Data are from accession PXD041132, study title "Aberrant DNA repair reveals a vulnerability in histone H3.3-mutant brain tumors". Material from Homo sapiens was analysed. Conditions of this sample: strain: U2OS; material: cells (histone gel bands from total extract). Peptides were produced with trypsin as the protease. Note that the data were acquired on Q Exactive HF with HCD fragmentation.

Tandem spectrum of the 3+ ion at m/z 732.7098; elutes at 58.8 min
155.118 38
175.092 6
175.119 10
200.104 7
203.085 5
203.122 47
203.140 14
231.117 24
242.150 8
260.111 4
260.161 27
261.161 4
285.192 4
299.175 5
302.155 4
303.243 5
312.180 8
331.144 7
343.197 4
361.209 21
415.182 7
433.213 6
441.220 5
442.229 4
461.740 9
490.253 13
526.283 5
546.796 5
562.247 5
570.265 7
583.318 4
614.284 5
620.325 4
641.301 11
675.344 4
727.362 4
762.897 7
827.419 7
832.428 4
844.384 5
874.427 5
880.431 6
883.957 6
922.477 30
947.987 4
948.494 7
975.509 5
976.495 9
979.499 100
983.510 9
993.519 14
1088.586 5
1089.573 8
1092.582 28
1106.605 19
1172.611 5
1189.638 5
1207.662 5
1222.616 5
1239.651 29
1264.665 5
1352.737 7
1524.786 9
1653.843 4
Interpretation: VMAGALEGDLFIGPK[+56.0262]AEEHR (confidence 45%) or VMAGALEGDIFIGPK[+56.0262]AEEHR (confidence 45%)
Mass alone cannot separate the I and L versions.
Measured neutral mass: 2195.108 Da
Annotation for the first candidate: 979.499 = y(8), 203.122 = a(2), 922.477 = y(7), 1239.651 = y(10), 1092.582 = y(9), 231.117 = b(2), 490.253 = y(8)++, 641.301 = y(5), 175.119 = y(1), 461.740 = y(7)++, 983.510 = y(18)++, 1524.786 = y(13), 312.180 = y(2), 242.150 = int(GAL), 331.144 = int(MAGA), 200.104 = int(AGA), 415.182 = int(LEGD), 827.419 = y(14)++, 948.494 = y(17)++ 13C, 762.897 = y(13)++, 570.265 = y(4), 1352.737 = y(11), 883.957 = y(15)++, 175.092 = int(MA-CO), 1222.616 = y(10)-NH3, 546.796 = y(9)++, 844.384 = b(9), 203.085 = int(MA), 441.220 = y(3), 947.987 = y(17)++, 620.325 = y(10)++, 1653.843 = y(14), 302.155 = b(3), 261.161 = int(LF)